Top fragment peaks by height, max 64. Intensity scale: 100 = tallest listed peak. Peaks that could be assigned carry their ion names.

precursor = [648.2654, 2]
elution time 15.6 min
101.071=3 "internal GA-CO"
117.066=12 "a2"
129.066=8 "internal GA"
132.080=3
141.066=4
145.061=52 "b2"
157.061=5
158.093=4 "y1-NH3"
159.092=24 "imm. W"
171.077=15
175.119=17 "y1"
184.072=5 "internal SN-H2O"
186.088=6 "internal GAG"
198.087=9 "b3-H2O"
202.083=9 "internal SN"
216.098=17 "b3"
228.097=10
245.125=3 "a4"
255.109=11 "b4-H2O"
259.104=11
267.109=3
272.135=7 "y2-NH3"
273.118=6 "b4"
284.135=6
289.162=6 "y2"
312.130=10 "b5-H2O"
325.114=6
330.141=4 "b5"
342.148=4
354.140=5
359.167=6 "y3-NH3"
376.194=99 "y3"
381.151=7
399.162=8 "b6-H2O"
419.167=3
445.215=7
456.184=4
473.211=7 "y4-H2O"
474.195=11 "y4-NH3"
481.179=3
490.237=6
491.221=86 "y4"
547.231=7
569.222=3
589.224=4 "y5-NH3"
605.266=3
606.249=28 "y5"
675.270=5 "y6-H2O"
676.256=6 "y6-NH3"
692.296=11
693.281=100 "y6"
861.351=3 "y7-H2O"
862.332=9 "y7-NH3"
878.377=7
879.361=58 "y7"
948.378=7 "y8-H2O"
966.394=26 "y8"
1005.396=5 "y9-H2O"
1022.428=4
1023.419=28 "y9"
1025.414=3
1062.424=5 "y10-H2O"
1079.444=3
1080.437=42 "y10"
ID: SGAGGSWSDN[Deamidated]SNR [secure]
Modifications: deamidation on N10
Formula: C50H74N18O23
Share of listed intensity explained: 84%
Cleavages seen: 11 of 12
Protein: Carbohydrate binding domain cbm49 protein (ACA1_377670, L8GSU2)
Organism: Acanthamoeba castellanii
Measured neutral mass: 1294.516 Da
Order taken from the database: S1-G2

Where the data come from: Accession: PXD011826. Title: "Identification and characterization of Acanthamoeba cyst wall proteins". The sample was taken from Acanthamoeba castellanii str. Neff. Experimental condition: strain: Neff; material: purified mature cyst walls. Enzymatic digestion was performed using trypsin.